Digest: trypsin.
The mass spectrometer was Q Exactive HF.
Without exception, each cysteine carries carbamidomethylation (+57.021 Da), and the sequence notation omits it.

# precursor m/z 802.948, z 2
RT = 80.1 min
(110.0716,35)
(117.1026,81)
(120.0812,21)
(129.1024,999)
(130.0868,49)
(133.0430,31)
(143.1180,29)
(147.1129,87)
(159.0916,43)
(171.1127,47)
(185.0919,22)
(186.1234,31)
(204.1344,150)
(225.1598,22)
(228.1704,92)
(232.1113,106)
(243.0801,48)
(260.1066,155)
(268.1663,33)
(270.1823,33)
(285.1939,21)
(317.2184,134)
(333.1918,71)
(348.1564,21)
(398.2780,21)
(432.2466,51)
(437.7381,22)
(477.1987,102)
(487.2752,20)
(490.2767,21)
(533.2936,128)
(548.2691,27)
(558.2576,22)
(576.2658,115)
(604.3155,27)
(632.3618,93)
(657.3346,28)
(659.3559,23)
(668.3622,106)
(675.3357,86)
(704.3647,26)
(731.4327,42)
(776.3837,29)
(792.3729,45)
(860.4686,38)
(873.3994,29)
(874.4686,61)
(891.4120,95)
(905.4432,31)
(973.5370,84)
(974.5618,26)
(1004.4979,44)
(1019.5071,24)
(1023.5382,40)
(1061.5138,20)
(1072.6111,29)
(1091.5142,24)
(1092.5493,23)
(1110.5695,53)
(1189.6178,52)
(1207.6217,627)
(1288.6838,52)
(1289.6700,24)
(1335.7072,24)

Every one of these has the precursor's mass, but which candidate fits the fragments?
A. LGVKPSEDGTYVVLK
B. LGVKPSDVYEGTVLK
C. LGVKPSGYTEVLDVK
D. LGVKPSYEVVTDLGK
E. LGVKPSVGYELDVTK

Option: D; peptide: LGVKPSYEVVTDLGK. A count of matched b and y ions gives 10 for A, 10 for B, 10 for C, 23 for D and 10 for E.

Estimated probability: 99%
Annotation: y1-H2O (129.10), y11 (1207.62), y2 (204.13), y3 (317.22), y5 (533.29), PSYEV internal (576.27), y12 2+ (668.36), PSYE internal (477.20), y6 (632.36), VK internal (228.17), y1 (147.11), PSYEVV internal (675.34), b9 (973.54), b8 (874.47), y10 (1110.57), y11-H2O (1189.62), b12 (1288.68), y4 (432.25), y1-NH3 (130.09), b2 (171.11), y7 (731.43), y9 (1023.54), y8 (860.47), b3 (270.18), y2-H2O (186.12), b10 (1072.61), a2 (143.12), y11 2+ (604.32), y12 (1335.71), y12-H2O 2+ (659.36), y10-H2O (1092.55), PS internal (185.09), b8 2+ (437.74), GVK internal (285.19), b4 (398.28), PSY internal (348.16), b9 2+ (487.28)